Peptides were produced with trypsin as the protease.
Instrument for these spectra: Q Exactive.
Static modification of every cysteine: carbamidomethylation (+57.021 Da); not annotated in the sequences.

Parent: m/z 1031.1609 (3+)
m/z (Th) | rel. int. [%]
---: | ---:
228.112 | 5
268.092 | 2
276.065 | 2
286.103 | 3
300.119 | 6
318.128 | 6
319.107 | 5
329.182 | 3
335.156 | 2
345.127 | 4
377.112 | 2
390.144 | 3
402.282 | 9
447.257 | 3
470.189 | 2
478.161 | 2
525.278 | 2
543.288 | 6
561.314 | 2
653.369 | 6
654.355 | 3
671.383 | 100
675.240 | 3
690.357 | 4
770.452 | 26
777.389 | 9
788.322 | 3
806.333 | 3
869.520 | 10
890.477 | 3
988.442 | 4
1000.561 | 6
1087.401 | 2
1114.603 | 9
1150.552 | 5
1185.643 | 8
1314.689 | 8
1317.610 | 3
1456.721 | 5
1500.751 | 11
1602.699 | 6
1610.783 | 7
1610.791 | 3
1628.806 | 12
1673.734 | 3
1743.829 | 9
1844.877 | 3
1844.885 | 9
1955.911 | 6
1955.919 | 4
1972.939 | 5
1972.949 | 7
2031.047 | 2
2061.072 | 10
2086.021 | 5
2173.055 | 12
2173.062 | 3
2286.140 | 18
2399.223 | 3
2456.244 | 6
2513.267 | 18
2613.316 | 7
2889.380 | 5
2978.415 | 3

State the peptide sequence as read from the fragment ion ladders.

Charge 3+ and m/z 1031.1609 put the neutral mass of the precursor at 3090.461 Da.

The y-ion series, read from the C-terminus, with a start of 19.018 (water plus a proton):
y? 402.282: +383.264 = a stretch of undetermined residues
y? 671.383: +269.101 = a stretch of undetermined residues
y? 770.452: +99.069 = V
y? 869.520: +99.068 = V
y? 1000.561: +131.041 = M
y? 1114.603: +114.042 = N
y? 1185.643: +71.040 = A
y? 1314.689: +129.046 = E
y? 1500.751: +186.062 = a gap, perhaps W, or A + D, or E + G
y? 1628.806: +128.055 = Q
y? 1743.829: +115.023 = D
y? 1844.877: +101.048 = T
y? 1972.939: +128.062 = Q
y? 2086.021: +113.082 = L/I
y? 2173.055: +87.034 = S
y? 2286.140: +113.085 = L/I
y? 2399.223: +113.083 = L/I
y? 2456.244: +57.021 = G
y? 2513.267: +57.023 = G
y? 2889.380: +376.113 = a stretch of undetermined residues
Difference between MH+ and the last y ion: 202.09 = a gap, perhaps A + M, or T + T

For the b series, read from the N-terminus and start from a proton (1.007):
b? 318.128: +317.121 = a gap, perhaps M + W
b? 478.161: +160.033 = C(+57.02)
b? 806.333: +328.172 = a stretch of undetermined residues

b 318.128 plus y 2889.380 differs from the neutral mass plus two protons by 115.03 = D
b 478.161 plus y 2513.267 differs from the neutral mass plus two protons by 101.05 = T

These steps get as far as <202.09>DCTGGLLSLQTDQ<186.062>EANMVV<269.101><383.264>, leaving the gaps open. Leu and Ile weigh the same, so both are written L.

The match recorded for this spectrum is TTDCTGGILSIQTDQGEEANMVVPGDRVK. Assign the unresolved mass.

The gap of 202.09 is TT, calculated 202.095.
The gap of 186.062 is GE, calculated 186.064.
The gap of 269.101 is PGD, calculated 269.101.
The gap of 383.264 is RVK, calculated 383.264.
Whole peptide: calculated 3090.460 Da, measured 3090.461.

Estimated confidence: almost certain
Peak identities: 276.065 [internal DC], 300.119 [b3-H2O+], 318.128 [b3+], 319.107 [internal CTG], 329.182 [internal SIQ], 377.112 [internal TDC], 402.282 [y3+], 478.161 [b4+], 525.278 [internal PGDRV], 653.369 [y6-H2O+], 654.355 [y6-NH3+], 671.383 [y6+], 675.240 [b7-H2O+], 770.452 [y7+], 788.322 [b8-H2O+], 806.333 [b8+], 869.520 [y8+], 988.442 [b10-H2O+], 1000.561 [y9+], 1114.603 [y10+], 1185.643 [y11+], 1314.689 [y12+], 1500.751 [y14+], 1610.791 [y15-H2O+], 1628.806 [y15+], 1743.829 [y16+], 1844.877 [y17+], 1955.911 [y18-NH3+], 1972.939 [y18+], 2086.021 [y19+], 2173.055 [y20+], 2286.140 [y21+], 2399.223 [y22+], 2456.244 [y23+], 2513.267 [y24+], 2889.380 [y27+]